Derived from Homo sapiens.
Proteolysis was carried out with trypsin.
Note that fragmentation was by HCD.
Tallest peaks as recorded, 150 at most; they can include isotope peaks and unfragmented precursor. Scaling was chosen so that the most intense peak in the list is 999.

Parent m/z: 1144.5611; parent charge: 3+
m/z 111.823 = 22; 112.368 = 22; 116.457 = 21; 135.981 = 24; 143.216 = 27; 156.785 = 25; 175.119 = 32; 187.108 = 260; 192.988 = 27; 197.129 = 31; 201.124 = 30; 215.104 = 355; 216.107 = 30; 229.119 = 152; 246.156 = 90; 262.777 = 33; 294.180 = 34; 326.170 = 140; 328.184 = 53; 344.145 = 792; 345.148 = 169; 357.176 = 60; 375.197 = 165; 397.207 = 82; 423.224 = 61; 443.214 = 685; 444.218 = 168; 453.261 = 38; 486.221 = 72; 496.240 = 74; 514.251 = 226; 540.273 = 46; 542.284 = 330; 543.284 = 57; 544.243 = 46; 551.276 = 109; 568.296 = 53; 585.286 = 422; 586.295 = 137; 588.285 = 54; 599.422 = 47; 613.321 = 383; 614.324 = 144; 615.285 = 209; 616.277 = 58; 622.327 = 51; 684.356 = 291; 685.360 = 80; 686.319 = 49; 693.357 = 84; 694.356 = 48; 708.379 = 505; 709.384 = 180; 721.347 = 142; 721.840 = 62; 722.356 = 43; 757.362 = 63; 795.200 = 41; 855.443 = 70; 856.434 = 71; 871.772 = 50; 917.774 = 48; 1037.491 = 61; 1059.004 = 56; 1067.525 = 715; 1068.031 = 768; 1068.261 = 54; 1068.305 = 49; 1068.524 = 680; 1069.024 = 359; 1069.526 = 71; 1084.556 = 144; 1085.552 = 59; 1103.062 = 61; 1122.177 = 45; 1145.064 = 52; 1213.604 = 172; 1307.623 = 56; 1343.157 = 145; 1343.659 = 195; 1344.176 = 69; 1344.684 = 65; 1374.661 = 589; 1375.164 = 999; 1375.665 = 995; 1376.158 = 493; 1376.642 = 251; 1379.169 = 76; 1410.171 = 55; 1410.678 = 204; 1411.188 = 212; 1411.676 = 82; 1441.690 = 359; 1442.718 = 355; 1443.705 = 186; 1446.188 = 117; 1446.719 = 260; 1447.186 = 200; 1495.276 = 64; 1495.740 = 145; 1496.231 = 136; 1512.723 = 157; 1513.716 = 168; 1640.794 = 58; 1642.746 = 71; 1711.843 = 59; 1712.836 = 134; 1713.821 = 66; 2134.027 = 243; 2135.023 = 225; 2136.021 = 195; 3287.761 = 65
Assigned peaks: 175.119 (y1 +R) | 246.156 (y2 +A) | 375.197 (y3 +E) | 708.379 (y6 +PHV) | 855.443 (y7 +F) | 1084.556 (y9 +TQ) | 1213.604 (y10 +E) | 1441.690 (y12 +PM) | 721.347 (y12^2) | 1512.723 (y13 +A) | 1640.794 (y15 +GA) | 1711.843 (y16 +A) | 2134.027 (y20) | 1067.525 (y20^2) | 1374.661 (y26^2) | 1410.171 (y27^2 +A) | 215.104 (b2 +DV) | 344.145 (b3 +E) | 443.214 (b4 +V) | 542.284 (b5 +V) | 613.321 (b6 +A) | 684.356 (b7 +A) | 1059.004 (y20-NH3^2) | 187.108 (a2) | 197.129 (int. PV) | 201.124 (int. VE-CO) | 229.119 (int. VE) | 294.180 (int. PPV) | 326.170 (int. PVE) | 328.184 (int. VEV) | 357.176 (int. VEAG) | 397.207 (int. APVE) | 423.224 (int. PPVE) | 544.243 (int. PVEAM[Oxidation]) | 615.285 (int. PVEAM[Oxidation]A) | 216.107 (b2 13C) | 345.148 (b3 13C) | 444.218 (b4 13C) | 543.284 (b5 13C) | 614.324 (b6 13C) | 685.360 (b7 13C) | 709.384 (y6 13C) | 1068.031 (y20^2 13C) | 1068.524 (y20^2 13C2) | 1069.024 (y20^2 13C3) | 1085.552 (y9 13C) | 1375.164 (y26^2 13C) | 1375.665 (y26^2 13C2) | 1376.158 (y26^2 13C3) | 1513.716 (y13 13C) | 2135.023 (y20 13C) | 2136.021 (y20 13C2)
ID: DVEVVAAPVEAM[Oxidation]APPVEAGAAPMETQFPHVEAR [0.99]
Modified residues: oxidation on M12 | Elemental formula: C150H235N39O49S2 | Calculated monoisotopic mass: 3430.6537 Da | Explained intensity: 70% | Cleavages seen: 18 of 32 | Species: Homo sapiens | Precursor neutral mass: 3430.661 Da | Order not fixed by the main ion series: D1-V2, P8-A13, P14-E17, G19-A20, P22-M23, T25-Q26, P28-V30